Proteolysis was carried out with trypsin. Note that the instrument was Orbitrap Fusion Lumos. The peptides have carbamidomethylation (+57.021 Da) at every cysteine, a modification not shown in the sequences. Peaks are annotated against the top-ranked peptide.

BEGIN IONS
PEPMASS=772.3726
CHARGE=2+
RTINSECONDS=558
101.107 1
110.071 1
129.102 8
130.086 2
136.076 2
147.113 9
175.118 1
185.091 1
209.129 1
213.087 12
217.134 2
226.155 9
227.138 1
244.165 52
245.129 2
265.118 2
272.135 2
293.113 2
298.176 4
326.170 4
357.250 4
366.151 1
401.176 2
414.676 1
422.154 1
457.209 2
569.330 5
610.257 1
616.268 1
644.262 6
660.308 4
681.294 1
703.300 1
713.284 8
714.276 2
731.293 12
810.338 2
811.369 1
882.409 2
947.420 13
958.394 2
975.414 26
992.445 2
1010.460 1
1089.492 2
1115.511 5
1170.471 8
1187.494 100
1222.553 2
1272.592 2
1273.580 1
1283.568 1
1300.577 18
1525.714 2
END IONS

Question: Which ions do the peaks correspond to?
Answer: {"147.113": "y1 +K", "244.165": "y2 +P", "357.250": "y3 +I", "569.330": "y5 +PD", "272.135": "b2 +RD", "401.176": "b3 +E", "644.262": "b5 +NE", "731.293": "b6 +S", "366.151": "b6++", "414.676": "b7++ +P", "975.414": "b8 +F", "1187.494": "b10 +PD", "1300.577": "b11 +I", "129.102": "y1-H2O", "130.086": "y1-NH3", "226.155": "y2-H2O", "227.138": "y2-NH3", "713.284": "b6-H2O", "810.338": "b7-H2O", "958.394": "b8-NH3", "1170.471": "b10-NH3", "616.268": "a5", "703.300": "a6", "947.420": "a8", "185.091": "internal SP", "213.087": "internal PD", "217.134": "internal PF-CO", "245.129": "internal PF", "326.170": "internal PDI", "457.209": "internal PFPD", "101.107": "imm. K"}

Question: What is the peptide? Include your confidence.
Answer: RDENESPFPDIPK
Estimated confidence: 0.99
Other candidates: none

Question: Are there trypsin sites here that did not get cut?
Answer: The count is 1, after R1.